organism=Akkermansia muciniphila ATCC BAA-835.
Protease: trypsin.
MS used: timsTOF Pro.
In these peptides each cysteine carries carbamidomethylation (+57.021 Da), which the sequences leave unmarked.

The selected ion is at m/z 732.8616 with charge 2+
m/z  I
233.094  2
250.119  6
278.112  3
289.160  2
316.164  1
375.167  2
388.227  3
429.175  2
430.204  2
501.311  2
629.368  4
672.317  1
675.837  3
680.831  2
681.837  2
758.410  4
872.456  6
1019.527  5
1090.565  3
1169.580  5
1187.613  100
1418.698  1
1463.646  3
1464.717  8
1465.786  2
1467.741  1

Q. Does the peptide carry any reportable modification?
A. No.

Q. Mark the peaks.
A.
  289.160 y2 +NR
  388.227 y3 +V
  501.311 y4 +I
  629.368 y5 +Q
  758.410 y6 +E
  872.456 y7 +N
  1019.527 y8 +F
  1090.565 y9 +A
  1187.613 y10 +P
  675.837 y11++ +Y
  278.112 b2 +NY
  375.167 b3 +P
  429.175 b4-NH3
  250.119 a2
  1464.717 parent
  316.164 int(PAF)
  430.204 int(PAFN)

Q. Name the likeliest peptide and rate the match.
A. NYPAFNEQIVNR - 0.99

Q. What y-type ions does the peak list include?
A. y2, y3, y4, y5, y6, y7, y8, y9, y10 and y11.